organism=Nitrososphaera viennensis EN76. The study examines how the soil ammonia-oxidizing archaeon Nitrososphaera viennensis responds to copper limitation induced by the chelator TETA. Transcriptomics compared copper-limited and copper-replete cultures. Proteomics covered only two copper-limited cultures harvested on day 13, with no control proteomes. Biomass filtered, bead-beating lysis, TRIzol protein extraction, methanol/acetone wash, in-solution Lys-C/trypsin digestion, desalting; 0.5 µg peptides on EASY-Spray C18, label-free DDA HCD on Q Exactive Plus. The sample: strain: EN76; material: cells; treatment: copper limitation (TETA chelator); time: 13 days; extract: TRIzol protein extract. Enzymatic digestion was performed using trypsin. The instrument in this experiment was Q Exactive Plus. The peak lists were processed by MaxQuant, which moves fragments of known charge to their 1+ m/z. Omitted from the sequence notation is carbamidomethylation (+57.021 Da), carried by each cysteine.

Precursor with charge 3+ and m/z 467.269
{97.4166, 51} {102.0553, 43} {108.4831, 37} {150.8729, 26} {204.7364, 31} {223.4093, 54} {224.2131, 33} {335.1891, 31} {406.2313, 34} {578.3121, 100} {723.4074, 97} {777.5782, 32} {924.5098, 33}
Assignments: 335.1891 (y3 +STK), 406.2313 (y4 +A), 578.3121 (y6 +AT), 723.4074 (b7), 102.0553 (Imm-E)
Best match: VGRPLAEVATASTK - 90%
Chemical formula: C60H106N18O20
Theoretical neutral mass: 1398.7831 Da
Matched intensity: 51%
Bond coverage: 4 of 13
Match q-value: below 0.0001
Protein match: Putative myo-inositol-1-phosphate synthase (NVIE_008100, A0A060HP99)
Location: 62-75
Taxon: Nitrososphaera viennensis
Stretches of unproven order: V1-E7, A9-T10, S12-K14